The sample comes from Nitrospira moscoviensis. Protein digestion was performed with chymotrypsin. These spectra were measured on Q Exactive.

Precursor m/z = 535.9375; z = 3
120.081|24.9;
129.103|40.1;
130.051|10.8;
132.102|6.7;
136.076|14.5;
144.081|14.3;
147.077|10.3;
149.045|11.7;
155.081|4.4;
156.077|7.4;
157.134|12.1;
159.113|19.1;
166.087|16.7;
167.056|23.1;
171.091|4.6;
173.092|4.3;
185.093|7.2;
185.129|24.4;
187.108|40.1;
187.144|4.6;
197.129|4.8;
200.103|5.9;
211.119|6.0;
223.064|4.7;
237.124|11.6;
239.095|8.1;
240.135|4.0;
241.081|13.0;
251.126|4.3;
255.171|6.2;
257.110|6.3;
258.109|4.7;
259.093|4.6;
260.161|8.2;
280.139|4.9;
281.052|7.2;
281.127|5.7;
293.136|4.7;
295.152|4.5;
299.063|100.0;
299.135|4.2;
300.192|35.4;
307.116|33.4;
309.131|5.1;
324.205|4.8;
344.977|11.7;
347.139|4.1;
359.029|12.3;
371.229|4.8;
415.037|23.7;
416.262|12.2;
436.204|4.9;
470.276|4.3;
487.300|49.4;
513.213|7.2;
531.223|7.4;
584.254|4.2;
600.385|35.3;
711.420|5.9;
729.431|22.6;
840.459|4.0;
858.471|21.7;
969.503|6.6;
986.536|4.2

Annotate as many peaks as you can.
y1-NH3 = 130.051, y1 = 147.077, y2 = 260.161, b4 = 347.139, y3 = 416.262, y4-NH3 = 470.276, y4 = 487.300, b6-H2O = 531.223, y5 = 600.385, y6-H2O = 711.420, y6 = 729.431, y7-H2O = 840.459, y7 = 858.471, y8-NH3 = 969.503, y8 = 986.536

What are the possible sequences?
MGGTTTAQEEIARLQ
Estimated confidence: 99%
Runners-up: none